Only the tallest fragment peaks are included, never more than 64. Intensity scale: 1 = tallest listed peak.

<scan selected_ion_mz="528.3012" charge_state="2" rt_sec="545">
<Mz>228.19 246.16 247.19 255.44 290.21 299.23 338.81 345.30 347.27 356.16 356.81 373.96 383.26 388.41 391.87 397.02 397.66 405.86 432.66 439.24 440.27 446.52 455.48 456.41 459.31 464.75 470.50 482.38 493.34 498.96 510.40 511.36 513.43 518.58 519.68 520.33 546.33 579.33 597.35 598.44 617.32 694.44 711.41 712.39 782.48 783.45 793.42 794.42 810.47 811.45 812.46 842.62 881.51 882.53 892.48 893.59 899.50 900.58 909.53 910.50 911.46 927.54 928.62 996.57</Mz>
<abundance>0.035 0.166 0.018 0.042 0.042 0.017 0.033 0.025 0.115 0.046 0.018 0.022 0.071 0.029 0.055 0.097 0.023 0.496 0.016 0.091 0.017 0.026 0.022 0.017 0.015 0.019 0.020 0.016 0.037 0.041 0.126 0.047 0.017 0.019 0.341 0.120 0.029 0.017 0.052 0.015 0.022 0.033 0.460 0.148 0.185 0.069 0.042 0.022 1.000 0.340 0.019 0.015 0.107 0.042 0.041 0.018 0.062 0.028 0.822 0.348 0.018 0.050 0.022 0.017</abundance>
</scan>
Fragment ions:
y2+ +VK	246.16
y3+ +V	345.30
y4+ +N	459.31
y5+ +S	546.33
y6+ +A	617.32
y9+ +GPQ	899.50
b4+	439.24
b5+ +A	510.40
b6+ +S	597.35
b7+ +N	711.41
b8+ +V	810.47
b8++	405.86
b9+ +V	909.53
y2-H2O+	228.19
b5-NH3+	493.34
b7-NH3+	694.44
b7-H2O++	347.27
b8-NH3+	793.42
b9-NH3+	892.48
a8+	782.48
y9-H2O+ or a9+	881.51
parent-H2O++	519.68
b4+ M+1	440.27
b5+ M+1	511.36
b6+ M+1	598.44
b7+ M+1	712.39
b8-NH3+ M+1	794.42
b8+ M+1	811.45
b9-NH3+ M+1	893.59
y9+ M+1	900.58
b9+ M+1	910.50
Possible peptides: {"RGPQASNVVK": 0.99}
Chemical formula: C44H78N16O14
Precursor mass error: -0.5 ppm
Explained intensity: 83%
Cleavages seen: 7 of 9
From protein: Cold shock protein CspD (cspD, P51777)
Location: 56-65
Measured neutral mass: 1054.588 Da

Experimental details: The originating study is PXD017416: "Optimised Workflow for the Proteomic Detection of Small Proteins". The sample comes from Bacillus subtilis subsp. subtilis str. 168. Conditions of this sample: strain: 168 trp+; material: cells (intracellular proteins); extract: Lys-C digest; method: LTQ Orbitrap Elite, CID. Ion dissociation was performed by CID. Fragment masses are of low resolution, good to about 0.5 m/z.